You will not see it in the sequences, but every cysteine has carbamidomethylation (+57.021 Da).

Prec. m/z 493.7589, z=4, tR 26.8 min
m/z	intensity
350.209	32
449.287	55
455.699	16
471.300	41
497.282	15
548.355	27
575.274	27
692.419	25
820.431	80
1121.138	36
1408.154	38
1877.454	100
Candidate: HIVVVGSMGGTNPDHPLNK
Est. probability: 90%
Calculated monoisotopic mass: 1970.9996 Da | Precursor mass error: +3.5 ppm | Matched intensity: 33% | Backbone bonds with an ion: 3 of 18 | Order taken from the database: H1-V4, G6-N12, P13-K19
What each peak is: 820.431 -> y7 | 449.287 -> b4 | 548.355 -> b5

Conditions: Source species: Arabidopsis thaliana. Experimental condition: strain: Col-0; time: 2.5 weeks growth; medium: soil, 16 hour photoperiod. The sample was digested using trypsin. The peptides were measured on Q Exactive.